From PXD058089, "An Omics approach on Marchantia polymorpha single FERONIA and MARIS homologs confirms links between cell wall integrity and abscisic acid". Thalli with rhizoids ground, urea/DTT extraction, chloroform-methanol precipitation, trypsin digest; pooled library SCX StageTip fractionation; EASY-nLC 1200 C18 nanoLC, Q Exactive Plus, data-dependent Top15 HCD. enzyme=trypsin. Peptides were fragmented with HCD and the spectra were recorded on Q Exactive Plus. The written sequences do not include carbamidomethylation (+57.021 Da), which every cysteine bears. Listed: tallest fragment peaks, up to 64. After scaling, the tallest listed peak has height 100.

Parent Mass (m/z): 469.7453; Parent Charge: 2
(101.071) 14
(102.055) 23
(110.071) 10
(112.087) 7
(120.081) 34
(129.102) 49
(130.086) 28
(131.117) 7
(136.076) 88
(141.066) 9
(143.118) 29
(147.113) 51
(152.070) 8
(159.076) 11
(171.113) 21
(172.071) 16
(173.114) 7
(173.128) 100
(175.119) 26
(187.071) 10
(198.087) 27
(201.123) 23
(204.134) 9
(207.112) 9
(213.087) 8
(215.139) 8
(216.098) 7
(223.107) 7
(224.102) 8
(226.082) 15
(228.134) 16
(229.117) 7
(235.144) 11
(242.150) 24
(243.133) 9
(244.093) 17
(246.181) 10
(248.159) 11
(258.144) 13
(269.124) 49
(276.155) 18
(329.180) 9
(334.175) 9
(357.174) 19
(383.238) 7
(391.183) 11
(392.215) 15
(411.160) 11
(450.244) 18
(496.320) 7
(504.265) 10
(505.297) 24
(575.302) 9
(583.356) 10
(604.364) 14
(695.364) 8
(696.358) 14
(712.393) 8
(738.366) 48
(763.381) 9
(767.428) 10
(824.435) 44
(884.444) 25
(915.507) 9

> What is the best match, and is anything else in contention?
SIYALDEK [very high, 99%]

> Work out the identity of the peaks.
147.113 [y1] | 276.155 [y2] | 391.183 [y3] | 504.265 [y4] | 575.302 [y5] | 738.366 [y6] | 201.123 [b2] | 129.102 [y1-H2O] | 130.086 [y1-NH3] | 258.144 [y2-H2O] | 173.128 [a2] | 102.055 [imm E] | 136.076 [imm Y]

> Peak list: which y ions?
y1, y2, y3, y4, y5 and y6.